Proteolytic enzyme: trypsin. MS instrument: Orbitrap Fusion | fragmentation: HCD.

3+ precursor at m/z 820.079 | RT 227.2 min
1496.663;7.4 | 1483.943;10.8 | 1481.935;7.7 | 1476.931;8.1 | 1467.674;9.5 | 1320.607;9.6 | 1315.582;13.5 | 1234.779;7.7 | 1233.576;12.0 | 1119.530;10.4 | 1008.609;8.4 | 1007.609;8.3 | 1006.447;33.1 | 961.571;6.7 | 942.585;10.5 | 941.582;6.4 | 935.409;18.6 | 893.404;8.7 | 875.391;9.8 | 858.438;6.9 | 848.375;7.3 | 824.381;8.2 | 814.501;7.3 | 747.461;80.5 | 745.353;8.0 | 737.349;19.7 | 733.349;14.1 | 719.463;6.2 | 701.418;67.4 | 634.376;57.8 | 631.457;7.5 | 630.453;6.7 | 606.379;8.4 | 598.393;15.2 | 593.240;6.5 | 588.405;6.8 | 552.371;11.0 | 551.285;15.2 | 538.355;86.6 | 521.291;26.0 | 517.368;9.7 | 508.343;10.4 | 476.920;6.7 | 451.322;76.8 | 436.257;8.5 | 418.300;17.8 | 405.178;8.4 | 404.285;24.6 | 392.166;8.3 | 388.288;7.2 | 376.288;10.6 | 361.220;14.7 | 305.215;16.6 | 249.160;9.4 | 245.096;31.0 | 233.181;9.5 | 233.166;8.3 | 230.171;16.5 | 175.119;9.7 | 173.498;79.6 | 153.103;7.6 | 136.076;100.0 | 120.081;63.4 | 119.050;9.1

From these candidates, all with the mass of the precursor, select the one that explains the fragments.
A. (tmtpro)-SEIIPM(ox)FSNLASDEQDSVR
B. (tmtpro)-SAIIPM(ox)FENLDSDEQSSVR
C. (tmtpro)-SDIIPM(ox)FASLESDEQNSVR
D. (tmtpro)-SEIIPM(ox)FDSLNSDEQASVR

A
Matched b and y ions stand at 13 for A, 2 for B, 2 for C and 7 for D.

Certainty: confident, 99%
Assignments:
m/z 175.119: y1 +R
m/z 361.220: y3 +SV
m/z 733.349: y6 +EQD
m/z 848.375: y7 +D
m/z 935.409: y8 +S
m/z 1006.447: y9 +A
m/z 1119.530: y10 +L
m/z 1233.576: y11 +N
m/z 1320.607: y12 +S
m/z 1467.674: y13 +F
m/z 521.291: b2 +(tmtpro)-SE
m/z 634.376: b3 +I
m/z 747.461: b4 +I
m/z 606.379: a3
m/z 719.463: a4
m/z 392.166: int. PM(ox)F
m/z 593.240: int. PM(ox)FSN
m/z 120.081: F immonium
m/z 305.215: tag ion